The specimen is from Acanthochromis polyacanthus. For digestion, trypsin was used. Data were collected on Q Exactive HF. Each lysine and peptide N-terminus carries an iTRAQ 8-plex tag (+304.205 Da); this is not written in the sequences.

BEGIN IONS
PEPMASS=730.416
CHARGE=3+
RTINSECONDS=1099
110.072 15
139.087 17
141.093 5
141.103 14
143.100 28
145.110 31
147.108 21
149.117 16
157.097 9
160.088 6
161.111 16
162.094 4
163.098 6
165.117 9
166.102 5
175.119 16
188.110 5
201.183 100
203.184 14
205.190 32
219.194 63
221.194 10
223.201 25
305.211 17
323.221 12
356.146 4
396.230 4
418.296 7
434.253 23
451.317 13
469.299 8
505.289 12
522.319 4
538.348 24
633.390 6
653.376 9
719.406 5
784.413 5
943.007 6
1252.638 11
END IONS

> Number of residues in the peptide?
11 residues.

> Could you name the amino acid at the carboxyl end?
K = lysine.

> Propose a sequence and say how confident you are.
EAKPEELMDSK
Posterior probability: 0.99

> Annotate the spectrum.
m/z 451.32: y1
m/z 538.35: y2
m/z 653.38: y3
m/z 784.41: y4
m/z 1252.64: y8
m/z 434.25: b1
m/z 505.29: b2
m/z 469.30: b3 2+
m/z 305.21: tag ion

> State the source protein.
VAMP associated protein B and C (A0A3Q1FBT7), residues 108 to 118; the same sequence is also encoded elsewhere (other genes: 1).